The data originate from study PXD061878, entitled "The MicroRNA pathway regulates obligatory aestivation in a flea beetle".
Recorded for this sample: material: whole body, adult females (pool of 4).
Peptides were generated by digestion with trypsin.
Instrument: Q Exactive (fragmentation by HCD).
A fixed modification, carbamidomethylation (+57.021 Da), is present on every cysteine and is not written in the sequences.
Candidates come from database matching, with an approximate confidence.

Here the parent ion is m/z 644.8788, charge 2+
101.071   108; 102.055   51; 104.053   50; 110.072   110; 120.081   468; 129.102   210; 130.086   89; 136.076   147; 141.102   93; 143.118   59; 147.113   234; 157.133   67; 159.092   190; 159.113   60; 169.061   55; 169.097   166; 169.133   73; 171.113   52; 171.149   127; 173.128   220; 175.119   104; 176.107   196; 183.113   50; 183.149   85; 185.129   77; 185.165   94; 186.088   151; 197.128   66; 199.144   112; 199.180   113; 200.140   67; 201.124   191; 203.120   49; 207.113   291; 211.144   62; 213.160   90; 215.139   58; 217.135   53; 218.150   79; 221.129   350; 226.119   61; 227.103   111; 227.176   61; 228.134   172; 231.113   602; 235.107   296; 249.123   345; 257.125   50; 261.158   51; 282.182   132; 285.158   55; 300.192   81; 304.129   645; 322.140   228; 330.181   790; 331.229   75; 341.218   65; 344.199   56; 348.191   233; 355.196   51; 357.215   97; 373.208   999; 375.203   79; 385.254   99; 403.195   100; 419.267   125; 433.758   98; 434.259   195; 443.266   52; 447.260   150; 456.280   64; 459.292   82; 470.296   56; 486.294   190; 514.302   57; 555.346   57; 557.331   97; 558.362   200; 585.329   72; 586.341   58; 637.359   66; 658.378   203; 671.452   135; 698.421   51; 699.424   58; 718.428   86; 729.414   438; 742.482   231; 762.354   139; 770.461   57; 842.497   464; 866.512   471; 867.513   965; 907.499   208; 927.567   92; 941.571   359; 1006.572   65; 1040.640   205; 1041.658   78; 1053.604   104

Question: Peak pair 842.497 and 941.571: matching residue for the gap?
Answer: The two peaks differ by 99.074; this matches valine (V), residue mass 99.068.

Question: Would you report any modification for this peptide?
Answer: No, nothing to report.

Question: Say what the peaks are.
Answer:
147.113  y1 +K
373.208  y3 +PE
486.294  y4 +L
557.331  y5 +A
658.378  y6 +T
729.414  y7 +A
842.497  y8 +I
941.571  y9 +V
1040.640  y10 +V
249.123  b2 +FT
348.191  b3 +V
447.260  b4 +V
129.102  y1-H2O
130.086  y1-NH3
355.196  y3-H2O
231.113  b2-H2O
330.181  b3-H2O
221.129  a2
419.267  a4
282.182  int. ALP
300.192  int. TVV
357.215  int. IATA
102.055  E immonium
120.081  F immonium

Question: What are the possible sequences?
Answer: FTVVIATALPEK
Assignment confidence: very strong
Runners-up: none found
Another precursor seems to contribute: SLLVHSVGGGVGQAIVQLAK (3+, m/z 645.05): b2 201.124, y2 218.150, y4 459.292, y5 558.362, y7 742.482, b10 907.499, y9 927.567, b11 1006.572